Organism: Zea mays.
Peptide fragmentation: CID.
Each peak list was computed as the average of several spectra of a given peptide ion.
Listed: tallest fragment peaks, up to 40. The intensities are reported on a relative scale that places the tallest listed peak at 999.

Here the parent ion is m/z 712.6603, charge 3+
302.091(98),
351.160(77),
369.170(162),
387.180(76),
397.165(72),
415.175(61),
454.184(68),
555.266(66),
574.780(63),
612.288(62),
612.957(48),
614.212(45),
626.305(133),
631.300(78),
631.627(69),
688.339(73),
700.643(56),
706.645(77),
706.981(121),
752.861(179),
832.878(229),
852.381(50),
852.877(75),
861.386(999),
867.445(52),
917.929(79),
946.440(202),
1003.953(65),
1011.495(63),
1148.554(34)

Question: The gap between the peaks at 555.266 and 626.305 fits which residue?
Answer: Delta = 71.039; match: alanine (A) (residue mass 71.037).

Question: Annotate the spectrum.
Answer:
- 861.386: y17++
- 832.878: y16++
- 946.440: y19++
- 752.861: y15++
- 626.305: y6+
- 706.981: prec-NH3+++
- 302.091: b3+
- 917.929: y18++
- 631.300: y19+++
- 706.645: prec-H2O+++
- 387.180: a4+
- 852.877: y17-NH3++
- 688.339: y14++
- 397.165: b4-H2O+
- 631.627: y19+++ isotope
- 454.184: b5-H2O+
- 555.266: y5+
- 1003.953: y20++
- 574.780: y12++
- 1011.495: y11+
- 612.288: y18+++
- 415.175: b4+
- 867.445: y9+
- 852.381: y17-H2O++
- 614.212: b6-H2O+
- 1148.554: y12+

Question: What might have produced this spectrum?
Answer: EDGLGC[Carbamidomethyl]ENLHGSGAIASAYSK
Chance of being right: 0.99